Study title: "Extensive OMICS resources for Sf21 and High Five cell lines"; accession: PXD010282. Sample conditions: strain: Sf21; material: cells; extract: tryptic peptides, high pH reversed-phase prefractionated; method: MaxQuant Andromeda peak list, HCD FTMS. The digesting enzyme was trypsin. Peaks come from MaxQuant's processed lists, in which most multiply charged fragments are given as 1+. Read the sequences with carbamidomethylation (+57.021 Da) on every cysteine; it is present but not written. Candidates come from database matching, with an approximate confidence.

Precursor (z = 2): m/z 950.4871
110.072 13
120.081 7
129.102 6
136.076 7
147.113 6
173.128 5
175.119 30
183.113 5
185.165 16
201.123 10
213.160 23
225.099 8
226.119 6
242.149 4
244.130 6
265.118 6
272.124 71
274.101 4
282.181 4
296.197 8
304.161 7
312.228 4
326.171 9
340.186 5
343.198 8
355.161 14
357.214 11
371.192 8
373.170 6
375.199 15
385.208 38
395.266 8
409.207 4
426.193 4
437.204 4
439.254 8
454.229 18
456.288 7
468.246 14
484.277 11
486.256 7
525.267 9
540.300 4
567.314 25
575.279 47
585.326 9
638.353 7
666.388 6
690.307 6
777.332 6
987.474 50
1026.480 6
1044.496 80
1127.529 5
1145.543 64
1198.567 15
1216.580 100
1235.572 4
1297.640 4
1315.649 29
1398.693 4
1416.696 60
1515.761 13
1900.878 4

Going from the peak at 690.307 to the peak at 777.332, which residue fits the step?
Difference 87.025, in line with serine (S) (residue mass 87.032).

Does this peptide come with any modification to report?
No.

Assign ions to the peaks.
175.12: y1, 304.16: y2, 375.20: y3, 575.28: y5, 690.31: y6, 777.33: y7, 987.47: y9, 1044.50: y10, 1145.54: y11, 1216.58: y12, 1315.65: y13, 1416.70: y14, 1515.76: y15, 272.12: b3, 385.21: b4, 484.28: b5, 585.33: b6, 1026.48: y10-H2O, 1127.53: y11-H2O, 1198.57: y12-H2O, 1297.64: y13-H2O, 1398.69: y14-H2O, 567.31: b6-H2O, 666.39: b7-H2O, 244.13: a3, 357.21: a4, 173.13: internal VT-CO, 183.11: internal VT-H2O, 185.17: internal VL-CO, 201.12: internal VT, 213.16: internal VL, 274.10: internal SDA, 312.23: internal VLV

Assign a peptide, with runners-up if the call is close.
GDVLVTVATGPLSDAEAER [0.99]

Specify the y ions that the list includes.
y1, y2, y3, y5, y6, y7, y9, y10, y11, y12, y13, y14 and y15.